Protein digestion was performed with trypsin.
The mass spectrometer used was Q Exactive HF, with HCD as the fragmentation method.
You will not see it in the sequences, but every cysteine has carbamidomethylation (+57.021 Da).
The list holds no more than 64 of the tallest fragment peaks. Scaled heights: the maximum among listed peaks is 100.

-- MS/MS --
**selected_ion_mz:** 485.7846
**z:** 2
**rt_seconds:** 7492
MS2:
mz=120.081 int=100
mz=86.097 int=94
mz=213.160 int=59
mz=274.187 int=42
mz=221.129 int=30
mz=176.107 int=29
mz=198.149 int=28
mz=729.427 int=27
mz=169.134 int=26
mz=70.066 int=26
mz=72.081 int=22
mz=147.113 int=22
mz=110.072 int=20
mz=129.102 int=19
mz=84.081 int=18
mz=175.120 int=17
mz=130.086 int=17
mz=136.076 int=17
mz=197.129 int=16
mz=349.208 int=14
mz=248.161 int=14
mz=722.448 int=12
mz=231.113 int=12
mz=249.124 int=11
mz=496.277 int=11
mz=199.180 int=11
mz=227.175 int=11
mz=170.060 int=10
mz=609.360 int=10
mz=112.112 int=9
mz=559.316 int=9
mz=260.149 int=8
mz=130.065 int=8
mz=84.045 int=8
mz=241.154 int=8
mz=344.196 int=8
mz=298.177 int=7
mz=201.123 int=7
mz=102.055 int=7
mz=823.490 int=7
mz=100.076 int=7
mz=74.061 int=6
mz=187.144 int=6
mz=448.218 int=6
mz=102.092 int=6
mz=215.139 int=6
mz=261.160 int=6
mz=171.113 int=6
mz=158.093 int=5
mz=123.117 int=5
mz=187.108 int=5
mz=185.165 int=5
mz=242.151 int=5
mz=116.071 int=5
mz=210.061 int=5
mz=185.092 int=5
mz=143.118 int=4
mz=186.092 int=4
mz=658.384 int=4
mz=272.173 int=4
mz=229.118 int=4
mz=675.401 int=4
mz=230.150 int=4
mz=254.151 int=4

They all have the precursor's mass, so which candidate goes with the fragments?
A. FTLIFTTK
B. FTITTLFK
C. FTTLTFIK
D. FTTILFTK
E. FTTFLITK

A. Totals of matched b and y ions: 8 for A, 5 for B, 4 for C, 5 for D and 5 for E.

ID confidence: very strong
Peak assignments: imm(F) 120.081, imm(L/I) 86.097, a2 221.129, y1 147.113, y1-H2O 129.102, imm(K-NH3) 84.081, y1-NH3 130.086, y3 349.208, y2 248.161, y6 722.448, b2-H2O 231.113, b2 249.124, y4 496.277, y5 609.360, b3-H2O 344.196, y7 823.490, imm(T) 74.061, y2-H2O 230.150